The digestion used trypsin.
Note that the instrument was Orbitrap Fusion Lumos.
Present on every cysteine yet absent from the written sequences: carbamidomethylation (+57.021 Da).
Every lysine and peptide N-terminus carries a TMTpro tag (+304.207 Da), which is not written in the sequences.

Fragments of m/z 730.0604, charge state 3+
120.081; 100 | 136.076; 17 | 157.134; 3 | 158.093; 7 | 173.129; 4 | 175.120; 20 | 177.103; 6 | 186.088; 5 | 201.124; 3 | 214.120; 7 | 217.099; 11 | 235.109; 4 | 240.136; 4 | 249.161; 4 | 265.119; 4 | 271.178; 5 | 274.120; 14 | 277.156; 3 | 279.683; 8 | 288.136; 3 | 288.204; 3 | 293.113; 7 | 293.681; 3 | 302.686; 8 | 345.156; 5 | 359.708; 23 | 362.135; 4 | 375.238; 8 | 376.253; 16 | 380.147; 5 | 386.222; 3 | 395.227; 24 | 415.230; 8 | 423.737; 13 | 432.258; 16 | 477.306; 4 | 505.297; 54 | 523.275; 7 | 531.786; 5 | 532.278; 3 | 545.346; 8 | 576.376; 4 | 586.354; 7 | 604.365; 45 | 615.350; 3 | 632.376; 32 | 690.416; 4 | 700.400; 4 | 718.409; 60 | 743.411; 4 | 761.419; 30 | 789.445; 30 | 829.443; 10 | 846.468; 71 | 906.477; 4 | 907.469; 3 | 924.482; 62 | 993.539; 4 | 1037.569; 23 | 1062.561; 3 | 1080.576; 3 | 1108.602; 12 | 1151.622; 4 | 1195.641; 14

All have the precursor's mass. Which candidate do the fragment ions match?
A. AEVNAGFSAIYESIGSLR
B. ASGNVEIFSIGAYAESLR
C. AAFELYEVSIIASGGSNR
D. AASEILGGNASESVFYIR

Pick A, AEVNAGFSAIYESIGSLR. Series b and y, matched ions: 19 for A, 4 for B, 2 for C and 3 for D.

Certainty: confident
Fragment ions:
imm(F)	120.08
imm(Y)	136.08
y1-17	158.09
int SI-28	173.13
y1	175.12
int NA	186.09
int SI	201.12
int VN	214.12
int FS-18	217.10
int FS	235.11
int IY-28	249.16
int YE-28	265.12
y2-17	271.18
int IY	277.16
y2	288.20
int YE	293.11
int YES-18	362.14
y3	375.24
b1	376.25
int YES	380.15
y4-17	415.23
y4	432.26
a2	477.31
b2	505.30
y5	545.35
a3	576.38
b3-18	586.35
b3	604.37
y6-17	615.35
y6	632.38
a4	690.42
b4-18	700.40
b4	718.41
y7-18	743.41
y7	761.42
b5	789.45
b6-17	829.44
b6	846.47
y8-18	906.48
y8	924.48
b7	993.54
y9	1037.57
b8-18	1062.56
b8	1080.58
y10	1108.60
y11	1195.64